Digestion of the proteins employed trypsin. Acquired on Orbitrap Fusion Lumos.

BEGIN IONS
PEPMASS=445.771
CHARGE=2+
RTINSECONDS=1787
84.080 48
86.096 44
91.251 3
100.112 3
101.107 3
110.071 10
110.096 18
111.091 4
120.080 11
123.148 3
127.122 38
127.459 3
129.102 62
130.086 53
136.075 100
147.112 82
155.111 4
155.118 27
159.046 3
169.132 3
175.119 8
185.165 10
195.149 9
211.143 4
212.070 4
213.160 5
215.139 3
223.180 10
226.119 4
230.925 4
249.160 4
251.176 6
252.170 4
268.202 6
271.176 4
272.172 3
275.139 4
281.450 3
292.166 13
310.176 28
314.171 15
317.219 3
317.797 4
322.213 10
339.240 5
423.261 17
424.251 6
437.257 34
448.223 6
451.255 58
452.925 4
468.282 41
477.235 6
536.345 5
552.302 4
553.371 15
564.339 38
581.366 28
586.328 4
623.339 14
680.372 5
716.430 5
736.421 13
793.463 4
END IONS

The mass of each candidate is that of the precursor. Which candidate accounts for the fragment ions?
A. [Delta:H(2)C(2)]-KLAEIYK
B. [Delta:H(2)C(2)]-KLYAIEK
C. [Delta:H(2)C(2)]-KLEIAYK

Answer: A

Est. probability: 0.90
Peak identities:
mz,ion
84.08,imm K-NH3
86.10,imm L/I
101.11,imm K
127.12,a1
129.10,y1-H2O
130.09,y1-NH3
136.08,imm Y
147.11,y1
155.12,b1
251.18,b2-NH3
268.20,b2
292.17,y2-H2O
310.18,y2
314.17,int. LAE
322.21,b3-NH3
339.24,b3
423.26,y3
437.26,precursor-NH3++
451.26,b4-NH3
468.28,b4
477.24,int. AEIY
552.30,y4
553.37,a5
564.34,b5-NH3
581.37,b5
623.34,y5
736.42,y6